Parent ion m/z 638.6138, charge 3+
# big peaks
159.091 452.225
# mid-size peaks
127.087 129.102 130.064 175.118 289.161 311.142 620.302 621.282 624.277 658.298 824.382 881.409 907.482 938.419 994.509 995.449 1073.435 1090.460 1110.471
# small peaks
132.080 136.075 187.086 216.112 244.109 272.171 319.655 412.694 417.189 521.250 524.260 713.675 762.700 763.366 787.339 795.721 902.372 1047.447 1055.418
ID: KQC(cam)SK(carb)EDGGGWWYNR, 90%
Modified residues: carbamidomethylation on C3 and carbamylation on K5
Calculated monoisotopic mass: 1912.8275 Da
Precursor mass error: -4.1 ppm
From protein: Fibrinogen beta chain (FGB, P02675)
Location: 422-436
Precursor neutral mass: 1912.820 Da
Labelled peaks: 159.091 (Imm-W) | 452.225 (y3+) | 995.449 (y8+) | 824.382 (y5+) | 658.298 (b5-NH3+) | 938.419 (y7+) | 881.409 (y6+) | 289.161 (y2+) | 1073.435 (b10-NH3+) | 175.118 (y1+) | 311.142 (y4-NH3++) | 621.282 (y4-NH3+) | 1110.471 (y9+) | 1090.460 (b10+) | 244.109 (int. GW) | 136.075 (Imm-Y) | 412.694 (y5++) | 417.189 (b3+) | 787.339 (b6-NH3+) | 319.655 (y4++) | 216.112 (int. GW-CO) | 902.372 (b7-NH3+)

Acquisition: The sample derives from Homo sapiens. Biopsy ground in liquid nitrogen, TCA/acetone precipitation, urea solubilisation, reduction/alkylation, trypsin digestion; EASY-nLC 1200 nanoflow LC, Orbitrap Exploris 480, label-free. Sample conditions: material: colon biopsy tissue; clinical group: severe ulcerative colitis; treatment: none (no infliximab history). The proteins were cleaved with trypsin. Note that the data were acquired on Orbitrap Exploris 480 with HCD fragmentation.